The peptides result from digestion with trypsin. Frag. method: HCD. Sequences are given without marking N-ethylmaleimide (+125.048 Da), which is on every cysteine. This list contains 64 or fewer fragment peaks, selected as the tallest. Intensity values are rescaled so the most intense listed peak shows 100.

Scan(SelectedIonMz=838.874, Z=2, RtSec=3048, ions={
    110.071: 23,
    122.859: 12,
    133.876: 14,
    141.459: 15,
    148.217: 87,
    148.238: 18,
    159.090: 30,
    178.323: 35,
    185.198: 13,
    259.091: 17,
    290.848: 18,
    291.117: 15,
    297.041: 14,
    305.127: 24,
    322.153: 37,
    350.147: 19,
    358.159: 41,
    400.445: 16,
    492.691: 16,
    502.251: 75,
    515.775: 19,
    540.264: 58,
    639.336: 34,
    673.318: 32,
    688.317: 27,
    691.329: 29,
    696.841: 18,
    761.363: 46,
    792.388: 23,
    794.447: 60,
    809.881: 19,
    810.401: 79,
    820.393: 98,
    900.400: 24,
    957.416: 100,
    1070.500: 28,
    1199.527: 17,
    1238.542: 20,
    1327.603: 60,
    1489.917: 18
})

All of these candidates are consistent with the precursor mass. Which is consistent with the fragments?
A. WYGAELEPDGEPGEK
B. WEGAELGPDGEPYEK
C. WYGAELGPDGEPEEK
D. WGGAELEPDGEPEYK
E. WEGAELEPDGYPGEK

WYGAELGPDGEPEEK, choice C. b and y ions matched to peaks: 5 for A, 1 for B, 8 for C, 1 for D and 0 for E.

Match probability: 0.99
Fragment assignments:
- y9, 957.416
- y4, 502.251
- y13, 1327.603
- a2, 322.153
- immonium W, 159.090
- y10, 1070.500
- y6, 688.317
- y8, 900.400
- b2, 350.147
- y11, 1199.527